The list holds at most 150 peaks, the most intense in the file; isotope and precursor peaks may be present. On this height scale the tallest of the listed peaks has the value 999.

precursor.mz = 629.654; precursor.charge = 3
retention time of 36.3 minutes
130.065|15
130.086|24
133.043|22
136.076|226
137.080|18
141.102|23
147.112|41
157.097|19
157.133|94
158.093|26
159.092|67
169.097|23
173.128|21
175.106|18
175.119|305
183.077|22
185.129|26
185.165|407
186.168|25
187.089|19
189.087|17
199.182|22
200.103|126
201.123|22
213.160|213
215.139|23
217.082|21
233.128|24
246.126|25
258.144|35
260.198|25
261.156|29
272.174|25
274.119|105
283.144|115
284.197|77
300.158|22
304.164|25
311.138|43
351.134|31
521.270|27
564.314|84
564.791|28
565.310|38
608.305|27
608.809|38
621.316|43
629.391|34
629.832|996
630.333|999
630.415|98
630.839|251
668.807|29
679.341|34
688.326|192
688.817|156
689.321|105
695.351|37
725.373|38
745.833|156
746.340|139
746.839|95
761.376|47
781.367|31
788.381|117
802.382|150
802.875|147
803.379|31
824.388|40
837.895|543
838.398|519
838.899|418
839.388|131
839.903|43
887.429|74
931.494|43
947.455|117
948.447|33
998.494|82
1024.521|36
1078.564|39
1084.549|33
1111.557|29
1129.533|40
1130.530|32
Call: LVALDC[Carbamidomethyl]SSPRPWVC[Carbamidomethyl]AR (0.99)
Explained intensity: 44%
Cleavages seen: 10 of 15
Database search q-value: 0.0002
Protein match: Killer cell lectin-like receptor subfamily G member 2 (Klrg2, Q3UM83)
Organism: Mus musculus
Fragment matches: 133.04 is imm(C(cam)), 157.13 is internal AL-CO, 158.09 is y1-NH3, 159.09 is imm(W), 175.12 is y1, 185.13 is internal AL, 185.17 is a2, 186.17 is a2 13C, 213.16 is b2, 284.20 is b3, 300.16 is internal ALD, 521.27 is y8++, 564.79 is y9++, 608.31 is y10++, 608.81 is y10++ 13C, 688.33 is y11++, 745.83 is y12++, 746.34 is y12++ 13C, 746.84 is y12++ 13C2, 788.38 is y6, 802.38 is y13++, 837.90 is y14++, 838.40 is y14++ 13C, 838.90 is y14++ 13C2, 887.43 is y15++, 1024.52 is y8-NH3, 1111.56 is y9-NH3

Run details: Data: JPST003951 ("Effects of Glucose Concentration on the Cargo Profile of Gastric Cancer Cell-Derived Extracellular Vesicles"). Sampled organism(s): Mus musculus. Recorded for this sample: strain: GAN-KP gastric cancer cells; material: extracellular vesicles from conditioned medium. Cleaved with trypsin. Instrument | Q Exactive.